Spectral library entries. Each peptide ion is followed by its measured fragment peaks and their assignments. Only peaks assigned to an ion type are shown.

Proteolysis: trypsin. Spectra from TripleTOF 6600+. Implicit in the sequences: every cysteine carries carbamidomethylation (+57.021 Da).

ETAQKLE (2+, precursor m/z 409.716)
130.0505 18 = y1-H2O
148.0597 96 = y1
213.0851 42 = b2-H2O
261.1396 24 = y2
284.1285 18 = b3-H2O
301.1519 12 = internal TAQ
389.2378 74 = y3
400.7047 24 = p-H2O^2
412.1786 30 = b4-H2O
500.2705 24 = y4-NH3
517.3019 30 = y4
540.2813 18 = b5-H2O
588.3359 78 = y5
653.3582 74 = b6-H2O
671.3783 12 = b6
818.4209 100 = p
Match confidence: high, 90%
Other possibilities: ETAQKIE (very low, 5%)

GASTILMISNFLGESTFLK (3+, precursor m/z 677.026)
147.1143 13 = y1
202.0823 13 = internal SN
299.1381 39 = b4-H2O
402.2417 13 = a5
430.2337 17 = b5
447.7597 17 = y8^2
543.3185 13 = b6
595.3519 13 = y5
724.3953 13 = y6
781.4176 100 = y7
970.5121 13 = b10-H2O
1041.5732 20 = y9
Match confidence: very high, 99%

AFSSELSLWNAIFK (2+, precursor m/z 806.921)
120.0783 29 = F immonium
191.1181 18 = a2
219.1102 36 = b2
288.1349 12 = b3-H2O
294.1792 55 = y2
504.2149 12 = b5-H2O
592.3533 30 = y5
617.2964 12 = b6-H2O
635.3040 12 = b6
761.3992 18 = y6-NH3
778.4301 65 = y6
835.4141 12 = b8
891.5128 42 = y7
978.5478 100 = y8
1091.6191 88 = y9
1206.5868 12 = b11
1220.6699 29 = y10
1394.7483 41 = y12
Match confidence: very high, 99%